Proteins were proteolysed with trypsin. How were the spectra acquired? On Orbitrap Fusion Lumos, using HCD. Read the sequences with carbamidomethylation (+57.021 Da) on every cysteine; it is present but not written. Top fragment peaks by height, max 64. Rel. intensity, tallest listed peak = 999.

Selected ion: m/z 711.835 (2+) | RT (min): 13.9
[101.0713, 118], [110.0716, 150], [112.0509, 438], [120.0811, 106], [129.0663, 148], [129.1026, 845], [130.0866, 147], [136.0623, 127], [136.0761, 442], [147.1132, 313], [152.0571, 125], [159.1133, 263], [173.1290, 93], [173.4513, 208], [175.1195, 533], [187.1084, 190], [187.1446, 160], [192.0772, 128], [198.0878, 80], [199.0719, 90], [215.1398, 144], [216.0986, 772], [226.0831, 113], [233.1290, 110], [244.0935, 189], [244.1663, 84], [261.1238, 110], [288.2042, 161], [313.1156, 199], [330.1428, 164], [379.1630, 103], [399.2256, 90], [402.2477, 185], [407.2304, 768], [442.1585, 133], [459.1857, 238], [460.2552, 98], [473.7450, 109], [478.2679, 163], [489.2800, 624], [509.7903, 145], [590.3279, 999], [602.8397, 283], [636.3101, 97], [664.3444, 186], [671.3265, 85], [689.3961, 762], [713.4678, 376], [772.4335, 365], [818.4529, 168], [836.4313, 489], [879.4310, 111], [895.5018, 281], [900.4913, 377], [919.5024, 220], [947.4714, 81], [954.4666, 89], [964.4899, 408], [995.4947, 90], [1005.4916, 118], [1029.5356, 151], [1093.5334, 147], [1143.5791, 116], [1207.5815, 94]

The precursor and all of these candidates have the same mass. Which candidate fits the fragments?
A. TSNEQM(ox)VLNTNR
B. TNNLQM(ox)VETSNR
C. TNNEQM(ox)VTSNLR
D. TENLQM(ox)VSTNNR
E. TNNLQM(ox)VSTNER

Final answer: C, TNNEQM(ox)VTSNLR. b and y ions matched: 1 for A, 5 for B, 13 for C, 1 for D and 5 for E.

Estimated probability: 99%
Fragment assignments:
- 590.3279: y(5)
- 216.0986: b(2)
- 689.3961: y(6)
- 489.2800: y(4)
- 175.1195: y(1)
- 836.4313: y(7)
- 964.4899: y(8)
- 900.4913: y(8)-CH4SO
- 772.4335: y(7)-CH4SO
- 459.1857: b(4)
- 313.1156: b(3)-NH3
- 244.0935: NE internal
- 402.2477: y(3)
- 330.1428: b(3)
- 288.2042: y(2)
- 1029.5356: y(9)-CH4SO
- 1093.5334: y(9)
- 442.1585: b(4)-NH3
- 101.0713: immonium Q
- 1143.5791: y(10)-CH4SO
- 226.0831: NE-H2O internal
- 473.7450: y(8)-H2O++
- 1207.5815: y(10)
- 199.0719: b(2)-NH3
- 947.4714: y(8)-NH3
- 198.0878: b(2)-H2O